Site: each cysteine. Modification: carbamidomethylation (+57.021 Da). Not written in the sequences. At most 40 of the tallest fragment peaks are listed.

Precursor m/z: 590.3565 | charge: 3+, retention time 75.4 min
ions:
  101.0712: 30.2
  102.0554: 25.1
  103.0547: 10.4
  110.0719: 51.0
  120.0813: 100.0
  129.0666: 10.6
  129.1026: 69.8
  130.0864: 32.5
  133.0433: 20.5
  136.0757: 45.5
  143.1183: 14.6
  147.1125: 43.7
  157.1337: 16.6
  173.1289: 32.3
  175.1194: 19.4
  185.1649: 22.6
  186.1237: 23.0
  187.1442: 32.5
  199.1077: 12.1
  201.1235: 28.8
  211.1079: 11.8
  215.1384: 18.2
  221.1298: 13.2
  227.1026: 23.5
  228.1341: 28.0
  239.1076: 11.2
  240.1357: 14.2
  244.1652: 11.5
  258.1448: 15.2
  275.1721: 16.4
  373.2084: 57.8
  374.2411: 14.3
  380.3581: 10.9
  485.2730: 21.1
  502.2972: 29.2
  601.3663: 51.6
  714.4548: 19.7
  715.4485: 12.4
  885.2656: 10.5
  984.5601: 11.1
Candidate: VKSIITLDGGALVQVQK - 90%
Molecular formula: C79H141N21O24; Intensity explained: 34%; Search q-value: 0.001; Order not shown by the fragments: V1-G10
Fragment assignments:
147.1125	y1
275.1721	y2
374.2411	y3
502.2972	y4
601.3663	y5
714.4548	y6
984.5601	b10
129.1026	y1-H2O
130.0864	y1-NH3
258.1448	y2-NH3
485.2730	y4-NH3
101.0712	imm. Q

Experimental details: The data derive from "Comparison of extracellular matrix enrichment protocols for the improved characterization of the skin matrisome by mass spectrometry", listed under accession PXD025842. Organism(s): Mus musculus. The study compares four protocols for enriching extracellular matrix proteins from mouse back skin (compartmental enrichment, chemical decellularization, enzymatic decellularization with phospholipase A2, and detergent solubility profiling) against total skin lysates. Each protocol yields several sequential extraction-buffer fractions plus an insoluble pellet, all analysed by proteomics. Three mice were processed in parallel with all protocols. The sample: material: back skin; extract: enzymatic decellularization (phospholipase A2). The peptides result from digestion with trypsin. Data were collected on Q Exactive HF.